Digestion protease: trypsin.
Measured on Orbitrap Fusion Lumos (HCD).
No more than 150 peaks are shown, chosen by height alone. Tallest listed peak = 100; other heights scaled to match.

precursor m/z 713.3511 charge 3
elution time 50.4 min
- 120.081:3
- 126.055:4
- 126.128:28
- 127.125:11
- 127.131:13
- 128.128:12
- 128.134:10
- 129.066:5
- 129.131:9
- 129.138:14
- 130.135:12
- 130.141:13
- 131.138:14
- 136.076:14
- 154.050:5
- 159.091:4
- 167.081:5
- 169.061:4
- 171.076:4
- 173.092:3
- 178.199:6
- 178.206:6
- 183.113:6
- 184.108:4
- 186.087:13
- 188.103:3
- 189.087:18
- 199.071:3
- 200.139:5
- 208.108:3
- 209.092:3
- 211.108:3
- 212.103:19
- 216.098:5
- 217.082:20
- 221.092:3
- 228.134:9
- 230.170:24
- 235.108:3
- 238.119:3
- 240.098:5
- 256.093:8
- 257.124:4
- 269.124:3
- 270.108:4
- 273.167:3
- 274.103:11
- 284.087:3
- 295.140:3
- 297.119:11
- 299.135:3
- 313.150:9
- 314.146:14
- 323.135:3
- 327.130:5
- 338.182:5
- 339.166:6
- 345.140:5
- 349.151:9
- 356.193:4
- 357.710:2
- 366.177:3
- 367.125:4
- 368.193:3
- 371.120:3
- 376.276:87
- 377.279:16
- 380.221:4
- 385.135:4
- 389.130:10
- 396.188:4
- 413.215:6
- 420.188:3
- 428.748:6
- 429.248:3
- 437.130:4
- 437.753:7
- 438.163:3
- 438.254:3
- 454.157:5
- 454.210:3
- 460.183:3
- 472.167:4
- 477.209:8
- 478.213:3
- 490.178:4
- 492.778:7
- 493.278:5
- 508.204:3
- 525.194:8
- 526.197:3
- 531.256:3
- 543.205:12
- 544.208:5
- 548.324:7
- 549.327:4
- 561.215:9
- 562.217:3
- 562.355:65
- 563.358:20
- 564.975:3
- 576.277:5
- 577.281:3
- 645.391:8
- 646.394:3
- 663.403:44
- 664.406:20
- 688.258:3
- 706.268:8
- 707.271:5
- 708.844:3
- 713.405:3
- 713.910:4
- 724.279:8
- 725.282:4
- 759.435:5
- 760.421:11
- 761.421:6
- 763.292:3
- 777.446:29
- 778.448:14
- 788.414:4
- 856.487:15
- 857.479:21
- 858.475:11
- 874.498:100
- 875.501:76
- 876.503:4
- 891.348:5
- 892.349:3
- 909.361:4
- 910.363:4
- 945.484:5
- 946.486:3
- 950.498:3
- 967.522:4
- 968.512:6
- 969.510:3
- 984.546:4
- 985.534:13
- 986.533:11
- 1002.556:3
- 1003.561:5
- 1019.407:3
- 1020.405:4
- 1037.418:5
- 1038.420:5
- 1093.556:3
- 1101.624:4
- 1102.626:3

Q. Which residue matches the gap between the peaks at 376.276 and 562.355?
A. The gap equals 186.079 and corresponds to tryptophan (W), which has a residue mass of 186.079.

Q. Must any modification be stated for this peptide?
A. Yes. Present: a TMT 6/10/11-plex tag on K17.

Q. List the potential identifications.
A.
#1 SEGDTAYGQQVQPNTWK[+229.1629], probability 99%

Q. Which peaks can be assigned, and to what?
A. 376.276 = y1 | 562.355 = y2 | 663.403 = y3 | 777.446 = y4 | 874.498 = y5 | 437.753 = y5++ | 1002.556 = y6 | 1101.624 = y7 | 217.082 = b2 | 274.103 = b3 | 389.130 = b4 | 490.178 = b5 | 561.215 = b6 | 724.279 = b7 | 909.361 = b9 | 1037.418 = b10 | 273.167 = y2-NH3++ | 645.391 = y3-H2O | 759.435 = y4-H2O | 760.421 = y4-NH3 | 380.221 = y4-H2O++ | 856.487 = y5-H2O | 857.479 = y5-NH3 | 428.748 = y5-H2O++ | 984.546 = y6-H2O | 985.534 = y6-NH3 | 492.778 = y6-H2O++ | 199.071 = b2-H2O | 256.093 = b3-H2O | 371.120 = b4-H2O | 472.167 = b5-H2O | 543.205 = b6-H2O | 706.268 = b7-H2O | 763.292 = b8-H2O | 891.348 = b9-H2O | 1019.407 = b10-H2O | 189.087 = a2 | 173.092 = internal TA | 184.108 = internal PN-CO | 186.087 = internal GQ | 188.103 = internal NT-CO | 200.139 = internal QV-CO | 212.103 = internal PN | 216.098 = internal NT | 221.092 = internal YG | 228.134 = internal QV | 235.108 = internal AY | 257.124 = internal QQ | 295.140 = internal PNT-H2O | 313.150 = internal PNT | 314.146 = internal GQQ | 345.140 = internal GDTA | 349.151 = internal YGQ | 356.193 = internal QQV | 413.215 = internal GQQV | 420.188 = internal AYGQ | 477.209 = internal YGQQ | 136.076 = Y immonium | 159.091 = W immonium | 230.170 = cleaved tag | 126.128 = reporter ion | 127.125 = reporter ion | 127.131 = reporter ion | 128.128 = reporter ion | 128.134 = reporter ion | 129.131 = reporter ion | 129.138 = reporter ion | 130.135 = reporter ion | 130.141 = reporter ion | 131.138 = reporter ion | 377.279 = y1 13C | 429.248 = y5-H2O++ 13C | 438.254 = y5++ 13C | 478.213 = internal YGQQ 13C | 493.278 = y6-H2O++ 13C | 544.208 = b6-H2O 13C | 562.217 = b6 13C | 563.358 = y2 13C | 646.394 = y3-H2O 13C | 664.406 = y3 13C | 707.271 = b7-H2O 13C | 725.282 = b7 13C | 761.421 = y4-NH3 13C | 778.448 = y4 13C | 858.475 = y5-NH3 13C | 875.501 = y5 13C | 876.503 = y5 13C2 | 892.349 = b9-H2O 13C | 910.363 = b9 13C | 986.533 = y6-NH3 13C | 1020.405 = b10-H2O 13C | 1038.420 = b10 13C | 1102.626 = y7 13C

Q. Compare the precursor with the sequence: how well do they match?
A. m/z calculated: 713.3499. Resulting error: +1.7 ppm.